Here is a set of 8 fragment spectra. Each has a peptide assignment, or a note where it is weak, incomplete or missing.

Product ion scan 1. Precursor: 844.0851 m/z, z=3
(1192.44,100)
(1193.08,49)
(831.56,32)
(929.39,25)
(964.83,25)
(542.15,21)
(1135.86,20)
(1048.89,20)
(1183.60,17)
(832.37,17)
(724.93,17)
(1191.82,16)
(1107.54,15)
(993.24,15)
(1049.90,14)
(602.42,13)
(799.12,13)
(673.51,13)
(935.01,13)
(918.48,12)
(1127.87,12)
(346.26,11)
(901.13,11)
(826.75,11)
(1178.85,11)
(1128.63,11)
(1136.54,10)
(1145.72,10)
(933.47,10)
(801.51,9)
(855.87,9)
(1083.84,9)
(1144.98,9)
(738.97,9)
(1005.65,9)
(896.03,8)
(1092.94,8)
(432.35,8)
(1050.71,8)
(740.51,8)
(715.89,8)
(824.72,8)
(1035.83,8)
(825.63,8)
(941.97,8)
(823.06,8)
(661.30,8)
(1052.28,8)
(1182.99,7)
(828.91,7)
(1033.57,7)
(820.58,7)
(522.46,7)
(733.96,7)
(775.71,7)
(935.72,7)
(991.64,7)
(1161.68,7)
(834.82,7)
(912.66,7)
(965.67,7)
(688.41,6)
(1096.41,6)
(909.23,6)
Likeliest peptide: FPDATANPYLAFSAMLM[Oxidation]AGLDGIK
Confidence in the match: 0.75
Competing matches: FPDSTANPYLAFAAMLM[Oxidation]AGLDGIK, probability 0.15
Measured neutral mass: 2529.233 Da
Labelled peaks, taking the likeliest candidate:
432.35 → y4
602.42 → y6 +GL
673.51 → y7 +A
820.58 → y8 +M[Oxidation]
933.47 → y9 +L
964.83 → y18^2
1192.44 → y23^2
1161.68 → b11
733.96 → b14^2 +FSA
855.87 → b16^2 +ML
929.39 → b17^2 +M[Oxidation]
1107.54 → b21^2
724.93 → b14-H2O^2

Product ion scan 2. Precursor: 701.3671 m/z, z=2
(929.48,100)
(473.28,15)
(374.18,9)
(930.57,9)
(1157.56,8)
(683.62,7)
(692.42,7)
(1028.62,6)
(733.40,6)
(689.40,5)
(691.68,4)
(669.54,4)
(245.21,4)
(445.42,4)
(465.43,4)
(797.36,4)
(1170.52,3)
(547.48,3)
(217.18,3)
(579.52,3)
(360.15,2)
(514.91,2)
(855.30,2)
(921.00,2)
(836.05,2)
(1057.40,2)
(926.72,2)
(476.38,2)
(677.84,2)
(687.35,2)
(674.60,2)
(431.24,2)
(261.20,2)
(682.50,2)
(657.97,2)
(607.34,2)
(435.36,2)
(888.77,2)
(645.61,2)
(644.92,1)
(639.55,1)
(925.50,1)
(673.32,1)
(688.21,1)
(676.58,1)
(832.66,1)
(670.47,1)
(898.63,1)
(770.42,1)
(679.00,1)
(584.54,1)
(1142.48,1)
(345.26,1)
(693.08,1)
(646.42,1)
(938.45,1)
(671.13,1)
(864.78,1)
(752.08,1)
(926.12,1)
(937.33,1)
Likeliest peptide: LMEVPVGEAMLGR
Confidence in the match: 0.99
Competing matches: none
Backbone bonds with an ion: 6 of 12; Measured neutral mass: 1400.720 Da
Labelled peaks:
547.48 → y5
733.40 → y7 +GE
929.48 → y9 +PV
465.43 → y9^2
1028.62 → y10 +V
514.91 → y10^2
1157.56 → y11 +E
579.52 → y11^2
245.21 → b2 +LM
374.18 → b3 +E
473.28 → b4 +V
669.54 → b6 +PV
1170.52 → b11
217.18 → a2
445.42 → a4
692.42 → precursor-H2O^2
670.47 → b6 13C
930.57 → y9 13C

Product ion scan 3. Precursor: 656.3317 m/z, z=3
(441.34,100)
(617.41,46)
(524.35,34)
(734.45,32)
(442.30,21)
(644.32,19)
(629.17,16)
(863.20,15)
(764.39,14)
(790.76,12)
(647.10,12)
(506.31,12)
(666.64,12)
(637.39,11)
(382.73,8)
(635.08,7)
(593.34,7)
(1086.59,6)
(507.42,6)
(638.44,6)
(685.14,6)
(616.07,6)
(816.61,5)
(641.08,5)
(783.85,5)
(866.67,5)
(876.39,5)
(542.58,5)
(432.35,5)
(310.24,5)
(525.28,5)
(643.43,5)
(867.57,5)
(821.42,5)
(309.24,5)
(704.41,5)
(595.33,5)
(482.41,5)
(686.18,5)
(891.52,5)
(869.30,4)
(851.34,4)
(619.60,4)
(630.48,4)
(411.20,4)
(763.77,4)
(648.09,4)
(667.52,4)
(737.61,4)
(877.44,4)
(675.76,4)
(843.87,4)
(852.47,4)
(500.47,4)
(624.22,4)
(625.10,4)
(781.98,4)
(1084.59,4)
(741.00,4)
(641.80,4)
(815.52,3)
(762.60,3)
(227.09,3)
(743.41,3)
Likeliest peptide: ELGSLFSKLEVM[Oxidation]PEESR
Confidence in the match: 0.90
Competing matches: none
Backbone bonds with an ion: 4 of 16; Measured neutral mass: 1965.973 Da
Labelled peaks:
764.39 → y6
382.73 → y6^2
441.34 → y11^3
790.76 → y13^2 +LF
500.47 → b5
647.10 → b6 +F
482.41 → b5-H2O
617.41 → y5 or y10^2
734.45 → b7 or y12^2
863.20 → y15^2 or y7
648.09 → b6 13C

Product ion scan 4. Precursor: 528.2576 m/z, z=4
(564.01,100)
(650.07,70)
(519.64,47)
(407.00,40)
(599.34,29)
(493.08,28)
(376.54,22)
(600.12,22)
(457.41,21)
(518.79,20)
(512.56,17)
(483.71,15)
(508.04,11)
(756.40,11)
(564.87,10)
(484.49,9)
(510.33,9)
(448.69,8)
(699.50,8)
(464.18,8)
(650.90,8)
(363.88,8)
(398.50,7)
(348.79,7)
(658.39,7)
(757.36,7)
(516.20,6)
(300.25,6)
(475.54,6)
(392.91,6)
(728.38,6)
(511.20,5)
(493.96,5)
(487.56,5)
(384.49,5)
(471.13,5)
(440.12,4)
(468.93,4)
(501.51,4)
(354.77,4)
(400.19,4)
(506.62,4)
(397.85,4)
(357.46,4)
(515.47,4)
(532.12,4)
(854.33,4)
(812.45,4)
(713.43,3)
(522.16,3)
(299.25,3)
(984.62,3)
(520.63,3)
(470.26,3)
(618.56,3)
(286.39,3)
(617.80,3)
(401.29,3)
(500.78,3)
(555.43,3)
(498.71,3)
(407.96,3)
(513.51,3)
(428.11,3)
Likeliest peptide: KGHYLNVTAPTSDEM[Oxidation]M[Oxidation]KR
Confidence in the match: 0.90
Competing matches: none
Backbone bonds with an ion: 5 of 17; Measured neutral mass: 2109.001 Da
Labelled peaks:
564.01 → y9^2
376.54 → y9^3
650.07 → y11^2 +TA
699.50 → y12^2 +V
756.40 → y13^2 +N
713.43 → b6
812.45 → b7 +V
407.00 → b7^2
457.41 → b8^2 +T
984.62 → b9 +A
493.08 → b9^2
483.71 → b9-H2O^2
599.34 → b5 or y10^2

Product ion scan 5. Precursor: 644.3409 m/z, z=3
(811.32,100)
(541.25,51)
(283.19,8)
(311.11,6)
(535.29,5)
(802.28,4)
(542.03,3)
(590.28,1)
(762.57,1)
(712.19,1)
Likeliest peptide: YFPTQALNFAFKDQIK
Confidence in the match: 0.60
Competing matches: none
Measured neutral mass: 1930.001 Da
Labelled peaks:
811.32 → y14^2
541.25 → y14^3
311.11 → b2 +YF
283.19 → a2

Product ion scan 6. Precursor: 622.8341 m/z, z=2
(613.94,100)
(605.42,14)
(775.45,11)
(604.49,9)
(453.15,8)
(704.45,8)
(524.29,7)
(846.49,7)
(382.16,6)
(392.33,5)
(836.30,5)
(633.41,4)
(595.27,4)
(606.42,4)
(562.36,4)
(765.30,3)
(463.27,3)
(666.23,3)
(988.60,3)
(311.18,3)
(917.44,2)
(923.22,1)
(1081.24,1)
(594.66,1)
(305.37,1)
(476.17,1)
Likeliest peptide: QQAAAAAAVASASK
Confidence in the match: 0.99
Competing matches: none
Backbone bonds with an ion: 10 of 13; Measured neutral mass: 1243.654 Da
Labelled peaks:
305.37 → y3 +ASK
392.33 → y4 +S
463.27 → y5 +A
562.36 → y6 +V
633.41 → y7 +A
704.45 → y8 +A
775.45 → y9 +A
846.49 → y10 +A
917.44 → y11 +A
988.60 → y12 +A
311.18 → b3-NH3
382.16 → b4-NH3
453.15 → b5-NH3
524.29 → b6-NH3
595.27 → b7-NH3
666.23 → b8-NH3
765.30 → b9-NH3
613.94 → precursor-H2O^2

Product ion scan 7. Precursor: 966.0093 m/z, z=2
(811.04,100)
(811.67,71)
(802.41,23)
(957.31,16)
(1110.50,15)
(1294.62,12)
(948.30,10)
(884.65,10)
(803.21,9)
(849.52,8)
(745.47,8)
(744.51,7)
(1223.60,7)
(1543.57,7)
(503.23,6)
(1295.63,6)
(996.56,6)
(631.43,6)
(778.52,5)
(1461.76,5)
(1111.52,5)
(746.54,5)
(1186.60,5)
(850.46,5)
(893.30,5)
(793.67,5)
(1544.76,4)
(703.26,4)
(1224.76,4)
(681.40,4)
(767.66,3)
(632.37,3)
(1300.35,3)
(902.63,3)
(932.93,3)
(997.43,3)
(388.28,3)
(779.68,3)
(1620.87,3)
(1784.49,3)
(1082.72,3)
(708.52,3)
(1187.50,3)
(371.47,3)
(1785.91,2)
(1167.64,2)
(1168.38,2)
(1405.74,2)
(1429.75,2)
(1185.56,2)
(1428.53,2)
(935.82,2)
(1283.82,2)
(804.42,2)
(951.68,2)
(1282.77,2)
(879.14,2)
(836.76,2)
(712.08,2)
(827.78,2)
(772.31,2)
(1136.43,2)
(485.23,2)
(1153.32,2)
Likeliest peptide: YFPTQALNFAFKDQIK
Confidence in the match: 0.99
Competing matches: none
Backbone bonds with an ion: 11 of 15; Measured neutral mass: 1930.004 Da
Labelled peaks:
388.28 → y3 +QIK
503.23 → y4 +D
631.43 → y5 +K
778.52 → y6 +F
849.52 → y7 +A
996.56 → y8 +F
1110.50 → y9 +N
1223.60 → y10 +L
1294.62 → y11 +A
1620.87 → y14 +PTQ
811.04 → y14^2
884.65 → y15^2 +F
1543.57 → b13
485.23 → y4-H2O
1405.74 → y12-NH3
1136.43 → b10-NH3
802.41 → y14-H2O^2 or y14-NH3^2
957.31 → precursor-H2O^2
779.68 → y6 13C
850.46 → y7 13C
997.43 → y8 13C
1111.52 → y9 13C
1224.76 → y10 13C
1295.63 → y11 13C
1544.76 → b13 13C

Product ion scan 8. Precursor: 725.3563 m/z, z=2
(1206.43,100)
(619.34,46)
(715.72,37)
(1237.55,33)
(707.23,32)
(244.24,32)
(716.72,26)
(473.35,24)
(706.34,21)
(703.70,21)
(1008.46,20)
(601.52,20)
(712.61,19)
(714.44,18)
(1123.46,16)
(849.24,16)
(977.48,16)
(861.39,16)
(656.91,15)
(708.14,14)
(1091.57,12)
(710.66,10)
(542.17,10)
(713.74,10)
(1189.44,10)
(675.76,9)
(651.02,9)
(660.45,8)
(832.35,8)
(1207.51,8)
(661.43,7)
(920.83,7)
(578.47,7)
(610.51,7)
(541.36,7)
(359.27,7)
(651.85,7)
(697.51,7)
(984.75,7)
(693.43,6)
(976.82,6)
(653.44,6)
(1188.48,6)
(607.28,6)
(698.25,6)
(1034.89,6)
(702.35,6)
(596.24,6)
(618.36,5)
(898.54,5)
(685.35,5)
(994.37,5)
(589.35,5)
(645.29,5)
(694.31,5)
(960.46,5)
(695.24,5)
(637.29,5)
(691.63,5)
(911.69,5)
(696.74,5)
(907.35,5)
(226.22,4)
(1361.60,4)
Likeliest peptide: VINDFM[Oxidation]IQGGDPK
Confidence in the match: 0.99
Competing matches: none
Backbone bonds with an ion: 10 of 12; Measured neutral mass: 1448.698 Da
Labelled peaks:
244.24 → y2 +PK
359.27 → y3 +D
473.35 → y5 +GG
601.52 → y6 +Q
714.44 → y7 +I
861.39 → y8 +M[Oxidation]
1008.46 → y9 +F
1123.46 → y10 +D
1237.55 → y11 +N
619.34 → y11^2
675.76 → y12^2 +I
589.35 → b5
849.24 → b7 +M[Oxidation]I
977.48 → b8 +Q
1091.57 → b10 +GG
1206.43 → b11 +D
226.22 → y2-H2O
832.35 → b7-NH3
960.46 → b8-NH3
1188.48 → b11-H2O
1189.44 → b11-NH3
1207.51 → b11 13C

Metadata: Species listed for the study: Bathymodiolus thermophilus and Bathymodiolus azoricus. Protease used: trypsin. Fragment tolerance: 0.5 m/z.